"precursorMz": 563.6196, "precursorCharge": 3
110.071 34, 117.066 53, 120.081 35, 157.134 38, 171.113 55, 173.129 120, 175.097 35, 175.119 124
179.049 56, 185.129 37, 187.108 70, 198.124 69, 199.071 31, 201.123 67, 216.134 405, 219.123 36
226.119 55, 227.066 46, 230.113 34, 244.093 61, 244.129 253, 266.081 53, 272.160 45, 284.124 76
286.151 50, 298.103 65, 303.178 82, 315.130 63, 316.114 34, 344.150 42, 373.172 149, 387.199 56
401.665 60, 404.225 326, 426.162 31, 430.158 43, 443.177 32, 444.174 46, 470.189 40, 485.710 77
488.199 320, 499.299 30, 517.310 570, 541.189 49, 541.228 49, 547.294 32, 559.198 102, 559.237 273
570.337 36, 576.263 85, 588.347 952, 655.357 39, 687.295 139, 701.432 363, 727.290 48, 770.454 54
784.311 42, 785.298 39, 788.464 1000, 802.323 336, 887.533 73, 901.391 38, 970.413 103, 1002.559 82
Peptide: [Carbamidomethyl]-SVEDAQDVSLALTQR (confidence 0.70)
What each peak is:
175.119: y1
303.178: y2
404.225: y3
517.310: y4
588.347: y5
701.432: y6
788.464: y7
887.533: y8
1002.559: y9
244.129: b2
373.172: b3
488.199: b4
559.237: b5
687.295: b6
802.323: b7
901.391: b8
286.151: y2-NH3
387.199: y3-NH3
499.299: y4-H2O
570.337: y5-H2O
770.454: y7-H2O
226.119: b2-H2O
470.189: b4-H2O
541.228: b5-H2O
784.311: b7-H2O
785.298: b7-NH3
970.413: b9-H2O
117.066: a1
216.134: a2
157.134: int. LA-CO
173.129: int. SL-CO
185.129: int. LA
187.108: int. VS
201.123: int. SL
230.113: int. TQ
244.093: int. QD
272.160: int. SLA
298.103: int. EDA-H2O
315.130: int. DAQ
316.114: int. EDA
430.158: int. DAQD
444.174: int. EDAQ

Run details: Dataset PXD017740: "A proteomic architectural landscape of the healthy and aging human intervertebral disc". The sample originates from Homo sapiens. Experimental condition: material: intervertebral disc; extract: 4M guanidine hydrochloride extract, tryptic peptides; fraction: high pH reversed-phase fraction 2. Protein cleavage by trypsin. Fragmentation by HCD; spectra measured on Orbitrap Fusion Lumos.